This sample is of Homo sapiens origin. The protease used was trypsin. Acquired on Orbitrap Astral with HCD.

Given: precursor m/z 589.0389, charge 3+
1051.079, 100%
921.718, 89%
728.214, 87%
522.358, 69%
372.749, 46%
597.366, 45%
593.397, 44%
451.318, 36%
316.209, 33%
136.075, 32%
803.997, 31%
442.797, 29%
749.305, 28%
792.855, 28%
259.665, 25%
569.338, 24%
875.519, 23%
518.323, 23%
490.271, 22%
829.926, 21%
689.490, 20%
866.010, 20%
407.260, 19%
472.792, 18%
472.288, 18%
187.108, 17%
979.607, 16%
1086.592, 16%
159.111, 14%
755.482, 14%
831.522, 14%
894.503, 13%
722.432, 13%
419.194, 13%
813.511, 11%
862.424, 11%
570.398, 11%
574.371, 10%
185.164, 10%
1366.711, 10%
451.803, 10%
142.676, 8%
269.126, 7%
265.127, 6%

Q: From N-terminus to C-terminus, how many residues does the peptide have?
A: 11 residues in total.

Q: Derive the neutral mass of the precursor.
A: Result 1764.095 Da; calc: (m/z − 1.00728) × 3.

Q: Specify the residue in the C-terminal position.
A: K, lysine.

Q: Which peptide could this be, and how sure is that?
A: {"(+304.21)-VNLLSVLEAAK(+304.21)": "99%"}

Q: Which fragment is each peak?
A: 451.318 = y1+, 518.323 = b2+, 522.358 = y2+, 593.397 = y3+, 722.432 = y4+, 813.511 = b5-H2O+, 831.522 = b5+

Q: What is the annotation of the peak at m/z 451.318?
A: Identity of m/z 451.318: y1+ - the last residue (K), charge 1+.

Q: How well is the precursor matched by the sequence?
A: The m/z should be 589.0408 in theory, so the error is -3.3 ppm.